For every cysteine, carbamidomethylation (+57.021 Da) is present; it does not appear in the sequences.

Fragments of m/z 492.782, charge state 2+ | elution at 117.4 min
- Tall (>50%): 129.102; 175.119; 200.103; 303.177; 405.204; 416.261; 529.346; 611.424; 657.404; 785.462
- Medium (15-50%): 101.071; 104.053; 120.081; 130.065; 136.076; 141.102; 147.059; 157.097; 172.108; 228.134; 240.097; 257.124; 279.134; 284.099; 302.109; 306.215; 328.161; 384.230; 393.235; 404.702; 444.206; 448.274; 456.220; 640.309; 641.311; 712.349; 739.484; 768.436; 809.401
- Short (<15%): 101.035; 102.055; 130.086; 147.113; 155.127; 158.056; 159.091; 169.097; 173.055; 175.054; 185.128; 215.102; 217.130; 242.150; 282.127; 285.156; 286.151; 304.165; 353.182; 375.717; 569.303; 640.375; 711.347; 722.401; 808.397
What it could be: {"(+43.01)-GVQQLIQR": 0.99}
Mods: carbamylation on the N-terminus
Calculated monoisotopic mass: 983.5512 Da
Intensity explained: 40%
Backbone bonds with an ion: 7 of 7
Protein match: Xaa-Pro aminopeptidase 3 (XPNPEP3, Q9NQH7)
Residues: 235-242
Species: Homo sapiens
Precursor neutral mass: 983.549 Da
Residues the ladder does not order: none
Peak assignments: [(101.035, "b1"), (101.071, "Imm-Q"), (172.108, "a2"), (175.119, "y1"), (200.103, "b2"), (286.151, "y2-NH3"), (303.177, "y2"), (328.161, "b3"), (393.235, "y6^2+"), (416.261, "y3"), (456.220, "b4"), (529.346, "y4"), (569.303, "b5"), (640.375, "y5-NH3"), (657.404, "y5"), (768.436, "y6-NH3"), (785.462, "y6")]

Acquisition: The biological source of the sample is Homo sapiens. The sample: material: cells; strain: 143B.TK- and its rho0 derivative (mixed); method: SILAC labelling, Q Exactive; silac mix: rho0 cells versus parental 143B.TK- cells. The peptides result from digestion with trypsin. How were the ions fragmented? By HCD.